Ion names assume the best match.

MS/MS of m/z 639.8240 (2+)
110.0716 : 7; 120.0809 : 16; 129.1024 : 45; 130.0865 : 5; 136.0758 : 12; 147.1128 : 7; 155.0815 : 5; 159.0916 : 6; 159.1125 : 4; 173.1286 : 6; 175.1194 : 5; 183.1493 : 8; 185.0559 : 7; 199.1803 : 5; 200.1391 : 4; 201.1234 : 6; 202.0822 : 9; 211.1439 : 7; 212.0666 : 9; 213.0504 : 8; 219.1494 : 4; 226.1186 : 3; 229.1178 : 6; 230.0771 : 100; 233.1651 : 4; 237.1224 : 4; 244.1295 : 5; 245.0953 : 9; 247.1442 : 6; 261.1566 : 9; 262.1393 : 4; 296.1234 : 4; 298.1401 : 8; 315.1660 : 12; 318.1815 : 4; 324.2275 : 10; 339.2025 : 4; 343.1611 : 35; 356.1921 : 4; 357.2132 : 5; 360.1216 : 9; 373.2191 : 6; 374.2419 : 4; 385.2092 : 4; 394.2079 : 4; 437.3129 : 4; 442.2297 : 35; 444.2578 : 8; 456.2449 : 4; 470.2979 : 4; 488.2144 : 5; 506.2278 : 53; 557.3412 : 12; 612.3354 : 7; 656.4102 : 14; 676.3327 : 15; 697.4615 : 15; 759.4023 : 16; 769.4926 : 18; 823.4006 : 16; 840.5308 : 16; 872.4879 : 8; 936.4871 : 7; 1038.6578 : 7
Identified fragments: 147.1128 y1; 262.1393 y2; 506.2278 y4; 676.3327 y6; 823.4006 y7; 936.4871 y8; 230.0771 b2; 343.1611 b3; 456.2449 b4; 129.1024 y1-H2O; 130.0865 y1-NH3; 244.1295 y2-H2O; 442.2297 y4-CH4SO; 488.2144 y4-H2O; 612.3354 y6-CH4SO; 759.4023 y7-CH4SO; 872.4879 y8-CH4SO; 212.0666 b2-H2O; 213.0504 b2-NH3; 202.0822 a2; 315.1660 a3; 183.1493 int(LP-CO); 211.1439 int(LP); 245.0953 int(PM[+15.9949]); 318.1815 int(LFG); 360.1216 int(PM[+15.9949]D); 374.2419 int(ILF); 120.0809 imm(F)
Ranked matches:
  DNILFGLPM[+15.9949]DK, probability 0.99
Theoretical neutral mass: 1277.6326 Da | Error: +0.7 ppm | Explained intensity: 65% | Cleavages seen: 7 of 10 | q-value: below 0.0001

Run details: Biological source: Drosophila melanogaster. The sample was digested using trypsin. Acquired on Q Exactive with HCD.